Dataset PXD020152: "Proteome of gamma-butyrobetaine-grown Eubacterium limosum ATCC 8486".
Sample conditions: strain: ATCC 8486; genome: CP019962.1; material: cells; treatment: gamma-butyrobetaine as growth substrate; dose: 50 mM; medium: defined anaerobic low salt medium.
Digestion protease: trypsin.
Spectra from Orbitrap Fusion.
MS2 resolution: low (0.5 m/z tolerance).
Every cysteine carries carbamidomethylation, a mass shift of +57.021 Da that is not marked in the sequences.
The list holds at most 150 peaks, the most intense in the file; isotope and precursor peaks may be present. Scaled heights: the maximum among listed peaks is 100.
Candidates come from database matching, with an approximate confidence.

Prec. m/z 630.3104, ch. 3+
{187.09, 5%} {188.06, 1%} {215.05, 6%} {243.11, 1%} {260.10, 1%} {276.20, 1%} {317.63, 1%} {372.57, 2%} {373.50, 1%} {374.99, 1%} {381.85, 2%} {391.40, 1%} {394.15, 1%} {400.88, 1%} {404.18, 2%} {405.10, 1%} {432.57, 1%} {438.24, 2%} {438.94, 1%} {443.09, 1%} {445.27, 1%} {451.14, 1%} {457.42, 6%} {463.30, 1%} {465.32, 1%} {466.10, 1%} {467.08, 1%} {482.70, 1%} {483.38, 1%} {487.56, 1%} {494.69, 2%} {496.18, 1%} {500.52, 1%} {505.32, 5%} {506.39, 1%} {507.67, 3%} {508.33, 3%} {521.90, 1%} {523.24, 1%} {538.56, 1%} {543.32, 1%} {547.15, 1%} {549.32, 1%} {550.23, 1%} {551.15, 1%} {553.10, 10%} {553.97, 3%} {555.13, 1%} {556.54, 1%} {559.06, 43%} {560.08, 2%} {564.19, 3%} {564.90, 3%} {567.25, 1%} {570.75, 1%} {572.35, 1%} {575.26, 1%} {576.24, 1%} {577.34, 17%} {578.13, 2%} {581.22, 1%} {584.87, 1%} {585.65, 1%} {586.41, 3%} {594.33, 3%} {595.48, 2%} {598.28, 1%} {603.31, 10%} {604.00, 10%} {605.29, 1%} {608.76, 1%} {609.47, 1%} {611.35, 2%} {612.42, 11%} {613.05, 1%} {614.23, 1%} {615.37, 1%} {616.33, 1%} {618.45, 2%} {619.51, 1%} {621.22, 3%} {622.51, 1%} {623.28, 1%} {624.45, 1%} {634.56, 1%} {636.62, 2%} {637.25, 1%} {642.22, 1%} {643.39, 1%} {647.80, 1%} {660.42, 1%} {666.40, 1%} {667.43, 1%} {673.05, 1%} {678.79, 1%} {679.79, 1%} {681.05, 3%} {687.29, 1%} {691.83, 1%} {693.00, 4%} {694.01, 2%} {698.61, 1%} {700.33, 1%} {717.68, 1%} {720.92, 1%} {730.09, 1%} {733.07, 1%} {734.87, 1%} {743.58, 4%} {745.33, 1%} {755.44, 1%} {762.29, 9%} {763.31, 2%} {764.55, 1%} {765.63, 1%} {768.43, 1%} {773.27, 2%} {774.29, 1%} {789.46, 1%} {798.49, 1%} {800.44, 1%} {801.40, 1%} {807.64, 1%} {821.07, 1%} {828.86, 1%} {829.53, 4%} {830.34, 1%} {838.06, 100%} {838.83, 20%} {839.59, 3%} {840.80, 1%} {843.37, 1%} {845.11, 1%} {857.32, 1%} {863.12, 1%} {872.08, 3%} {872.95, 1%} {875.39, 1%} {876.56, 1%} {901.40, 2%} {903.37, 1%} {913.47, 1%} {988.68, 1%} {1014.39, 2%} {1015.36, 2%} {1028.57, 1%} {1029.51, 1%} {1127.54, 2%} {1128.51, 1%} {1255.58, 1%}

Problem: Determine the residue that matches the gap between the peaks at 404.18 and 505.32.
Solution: The gap equals 101.14 and corresponds to threonine (T), which has a residue mass of 101.05.

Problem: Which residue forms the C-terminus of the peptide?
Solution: Lysine, written K.

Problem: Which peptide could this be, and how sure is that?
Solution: DVPGCLMQILQETQEK (99%)

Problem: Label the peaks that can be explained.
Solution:
838.06: y14²⁺
559.06: y9²⁺
762.29: y6
215.05: b2
505.32: y4
187.09: a2
743.58: b13²⁺
693.00: b12²⁺
872.08: b15²⁺
564.19: b10²⁺
507.67: b9²⁺
681.05: y11²⁺
438.24: y7²⁺
901.40: b8
404.18: y3
763.31: y6 M+1
506.39: y4 M+1
405.10: y3 M+1

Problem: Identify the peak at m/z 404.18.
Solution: For m/z 404.18, the assignment is y3: the last 3 residues (QEK), charge 1+.

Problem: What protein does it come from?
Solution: NADH-quinone oxidoreductase subunit E (B2M23_11915, A0AAC9QV83), residues 33 to 48 (not unique: other genes encoding it, 1).

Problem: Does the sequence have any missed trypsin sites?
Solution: Zero.

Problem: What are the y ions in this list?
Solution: y3, y4, y6, y7, y9, y11 and y14.